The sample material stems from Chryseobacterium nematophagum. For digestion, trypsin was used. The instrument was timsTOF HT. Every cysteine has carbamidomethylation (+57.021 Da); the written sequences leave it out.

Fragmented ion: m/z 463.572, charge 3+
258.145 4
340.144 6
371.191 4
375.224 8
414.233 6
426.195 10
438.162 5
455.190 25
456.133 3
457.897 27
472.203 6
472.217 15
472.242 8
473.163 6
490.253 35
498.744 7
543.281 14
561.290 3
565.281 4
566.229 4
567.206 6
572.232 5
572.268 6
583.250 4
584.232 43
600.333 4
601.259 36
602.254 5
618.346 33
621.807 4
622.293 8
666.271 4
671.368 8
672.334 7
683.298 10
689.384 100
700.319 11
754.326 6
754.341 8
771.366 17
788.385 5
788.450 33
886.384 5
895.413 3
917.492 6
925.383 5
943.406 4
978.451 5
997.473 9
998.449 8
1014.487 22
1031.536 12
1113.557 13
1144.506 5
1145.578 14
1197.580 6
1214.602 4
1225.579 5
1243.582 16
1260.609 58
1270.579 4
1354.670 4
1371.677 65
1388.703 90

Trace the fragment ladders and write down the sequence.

The precursor is at m/z 463.572, its charge is 3+, and its neutral mass is 1387.694 Da.

y series | from C-terminus | start H2O + H+ (19.018):
y? 375.224: +356.206 = a gap, left open
y? 490.253: +115.029 = D
y? 618.346: +128.093 = K
y? 689.384: +71.038 = A
y? 788.450: +99.066 = V
y? 917.492: +129.042 = E
y? 1031.536: +114.044 = N
y? 1145.578: +114.042 = N
y? 1260.609: +115.031 = D
Delta (MH+ - last y): 128.09 = K

From a start of one proton (1.007), the b ions read from the N-terminal end:
b? 472.217: +471.210 = a gap, left open
b? 601.259: +129.042 = E
b? 700.319: +99.060 = V
b? 771.366: +71.047 = A
b? 1014.487: +243.121 = a gap (could be D + K, or R + S, in either order)
b? 1113.557: +99.070 = V
Taking water and the last b ion from MH+ leaves 257.13 = a gap (could be A + W, or E + K, or R + T, in either order)

Combined: KDNNEVAKDV[gap 257.13]. These steps give only the mass of each gap.

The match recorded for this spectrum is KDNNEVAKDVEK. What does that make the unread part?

- EK: calculated 257.138, observed 257.13
The whole peptide comes to 1387.694 Da, against 1387.694 measured.

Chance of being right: 99%
Peak assignments: 375.22 y3, 490.25 y4, 618.35 y5, 689.38 y6, 788.45 y7, 917.49 y8, 1031.54 y9, 1145.58 y10, 1260.61 y11, 472.22 b4, 601.26 b5, 700.32 b6, 771.37 b7, 1014.49 b9, 1113.56 b10, 621.81 b11 2+, 258.15 y2-H2O, 472.24 y4-H2O, 600.33 y5-H2O, 671.37 y6-H2O, 1243.58 y11-NH3, 622.29 y11-NH3 2+, 455.19 b4-NH3, 583.25 b5-H2O, 584.23 b5-NH3, 683.30 b6-NH3, 754.34 b7-NH3, 498.74 b9-H2O 2+, 1225.58 b11-NH3, 672.33 a6, 457.90 precursor-NH3 3+, 1388.70 precursor, 414.23 int. VAKD, 473.16 int. DNNE